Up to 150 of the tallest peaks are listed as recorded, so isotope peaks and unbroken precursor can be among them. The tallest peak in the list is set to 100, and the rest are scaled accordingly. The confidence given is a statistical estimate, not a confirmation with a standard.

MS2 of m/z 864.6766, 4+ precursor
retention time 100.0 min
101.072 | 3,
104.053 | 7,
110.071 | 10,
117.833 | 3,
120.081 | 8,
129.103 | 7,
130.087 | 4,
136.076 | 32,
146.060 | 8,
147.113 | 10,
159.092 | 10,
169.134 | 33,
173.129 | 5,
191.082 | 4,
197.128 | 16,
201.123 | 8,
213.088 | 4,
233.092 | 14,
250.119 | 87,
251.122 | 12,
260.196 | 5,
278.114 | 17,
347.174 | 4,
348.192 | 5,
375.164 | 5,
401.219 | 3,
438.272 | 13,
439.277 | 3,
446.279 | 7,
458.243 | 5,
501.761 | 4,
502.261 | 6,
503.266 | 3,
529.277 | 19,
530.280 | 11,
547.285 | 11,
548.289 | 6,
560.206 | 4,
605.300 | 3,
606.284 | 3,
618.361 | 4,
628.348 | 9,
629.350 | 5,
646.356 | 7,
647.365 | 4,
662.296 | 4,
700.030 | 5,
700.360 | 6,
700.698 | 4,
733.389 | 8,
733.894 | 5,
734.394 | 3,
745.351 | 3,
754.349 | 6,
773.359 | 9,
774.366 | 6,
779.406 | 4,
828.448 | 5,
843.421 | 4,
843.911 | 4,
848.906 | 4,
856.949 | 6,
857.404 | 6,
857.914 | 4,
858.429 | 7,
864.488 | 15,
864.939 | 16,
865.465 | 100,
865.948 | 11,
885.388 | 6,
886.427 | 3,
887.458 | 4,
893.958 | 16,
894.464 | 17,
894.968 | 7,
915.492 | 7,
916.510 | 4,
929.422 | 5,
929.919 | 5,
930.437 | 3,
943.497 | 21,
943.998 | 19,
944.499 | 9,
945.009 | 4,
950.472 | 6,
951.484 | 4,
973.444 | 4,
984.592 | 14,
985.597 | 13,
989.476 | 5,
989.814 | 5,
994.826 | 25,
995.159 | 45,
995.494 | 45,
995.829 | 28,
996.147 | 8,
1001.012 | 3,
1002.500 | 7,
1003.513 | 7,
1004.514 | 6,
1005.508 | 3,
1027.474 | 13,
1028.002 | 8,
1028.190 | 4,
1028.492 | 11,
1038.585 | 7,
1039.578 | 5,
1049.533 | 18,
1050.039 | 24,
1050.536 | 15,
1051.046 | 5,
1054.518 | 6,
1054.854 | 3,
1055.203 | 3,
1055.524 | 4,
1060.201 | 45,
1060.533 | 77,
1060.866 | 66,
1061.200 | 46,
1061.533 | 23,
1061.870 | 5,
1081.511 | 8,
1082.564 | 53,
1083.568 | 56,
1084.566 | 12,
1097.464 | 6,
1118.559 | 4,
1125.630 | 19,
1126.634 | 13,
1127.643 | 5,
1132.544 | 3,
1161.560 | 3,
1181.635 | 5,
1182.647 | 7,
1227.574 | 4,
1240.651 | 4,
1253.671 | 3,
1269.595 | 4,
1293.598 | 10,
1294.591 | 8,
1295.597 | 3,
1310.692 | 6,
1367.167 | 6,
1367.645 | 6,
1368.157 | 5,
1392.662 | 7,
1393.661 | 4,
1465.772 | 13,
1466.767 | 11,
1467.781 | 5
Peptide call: NYPVPVRDDGNMPDVPSHPQDPLGPSLDWLK
Match confidence: confident
Modified residues: none
Molecular formula: C154H231N41O48S
Precursor mass error: +4.5 ppm
Intensity explained: 54%
Source protein: NADH dehydrogenase [ubiquinone] 1 alpha subcomplex subunit 3 (Ndufa3, Q9CQ91)
Residues: 52-82
Termini: one end was not made by the enzyme
Ion assignments: y1 (147.113); y2 (260.196); y3 (446.279); y8 (915.492); y8^2+ (458.243); y10 (1125.630); y11 (1240.651); y13 (1465.772); y13^2+ (733.389); y16^2+ (893.958); y17^2+ (943.497); y18^2+ (1001.012); y19^2+ (1049.533); y19^3+ (700.030); y27^3+ (994.826); y29^3+ (1060.201); b2 (278.114); b3 (375.164); b11 (1227.574); y1-H2O (129.103); y1-NH3 (130.087); a2 (250.119); a3 (347.174); int(PV-CO) (169.134); int(SL-CO) (173.129); int(PV) (197.128); int(SL) (201.123); int(PD) (213.088); imm Q (101.072); imm M (104.053); imm H (110.071); imm Y (136.076); imm W (159.092); a2 13C (251.122); y19^3+ 13C (700.360); y19^3+ 13C2 (700.698); y13^2+ 13C (733.894); y13^2+ 13C2 (734.394); y16^2+ 13C (894.464); y16^2+ 13C2 (894.968); y17^2+ 13C (943.998); y17^2+ 13C2 (944.499); y27^3+ 13C (995.159); y27^3+ 13C2 (995.494); y27^3+ 13C3 (995.829); y19^2+ 13C (1050.039); y19^2+ 13C2 (1050.536); y19^2+ 13C3 (1051.046); y29^3+ 13C (1060.533); y29^3+ 13C2 (1060.866); y29^3+ 13C3 (1061.200); y10 13C (1126.634); y10 13C2 (1127.643); y13 13C (1466.767); y13 13C2 (1467.781)

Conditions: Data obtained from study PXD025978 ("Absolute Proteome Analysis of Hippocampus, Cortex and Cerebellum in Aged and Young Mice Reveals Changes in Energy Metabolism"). The biological source of the sample is Mus musculus. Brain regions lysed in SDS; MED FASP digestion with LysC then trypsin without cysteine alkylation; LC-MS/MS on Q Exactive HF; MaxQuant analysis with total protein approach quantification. The sample: strain: C57BL/10J; extract: SDS lysate, MED FASP LysC and trypsin digest. The protease here was trypsin. Instrument: Q Exactive HF, HCD.